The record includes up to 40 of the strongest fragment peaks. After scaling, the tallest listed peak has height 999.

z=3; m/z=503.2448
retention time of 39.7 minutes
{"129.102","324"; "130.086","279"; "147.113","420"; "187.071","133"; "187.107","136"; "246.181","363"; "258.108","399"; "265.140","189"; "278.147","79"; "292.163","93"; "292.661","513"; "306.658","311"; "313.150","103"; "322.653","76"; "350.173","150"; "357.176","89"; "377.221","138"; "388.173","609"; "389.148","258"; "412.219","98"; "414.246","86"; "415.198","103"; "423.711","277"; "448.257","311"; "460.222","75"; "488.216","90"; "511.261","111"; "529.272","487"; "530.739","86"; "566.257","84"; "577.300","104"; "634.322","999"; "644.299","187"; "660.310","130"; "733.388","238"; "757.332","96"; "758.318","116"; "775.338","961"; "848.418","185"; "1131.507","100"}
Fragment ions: 147.113 [y1 +K], 246.181 [y2 +V], 377.221 [y3 +M], 448.257 [y4 +A], 577.300 [y5 +E], 634.322 [y6 +G], 733.388 [y7 +V], 848.418 [y8 +D], 414.246 [b3 +RKE], 529.272 [b4 +D], 265.140 [b4^2], 660.310 [b5 +M], 775.338 [b6 +D], 388.173 [b6^2], 530.739 [b9^2 +VGE], 1131.507 [b10 +A], 566.257 [b10^2], 129.102 [y1-H2O], 130.086 [y1-NH3], 511.261 [b4-H2O], 757.332 [b6-H2O], 758.318 [b6-NH3], 187.071 [int. GE], 258.108 [int. GEA], 357.176 [int. VGEA], 389.148 [int. GEAM]
Putative IDs: {"RKEDMDVGEAMVK": "confident, 99%"}
Mods: none
Calculated mass: 1506.7170 Da
Error: -3.0 ppm
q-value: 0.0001
Protein: Bms1-type G domain-containing protein (AXG93_3265s1030, A0A176VMA5)
Protein positions: 384-396
Measured neutral mass: 1506.713 Da
Order not fixed by the main ion series: R1-E3

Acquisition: This one is from Marchantia polymorpha. The peptides result from digestion with trypsin. Note that the data were acquired on Orbitrap Exploris 480 with HCD fragmentation.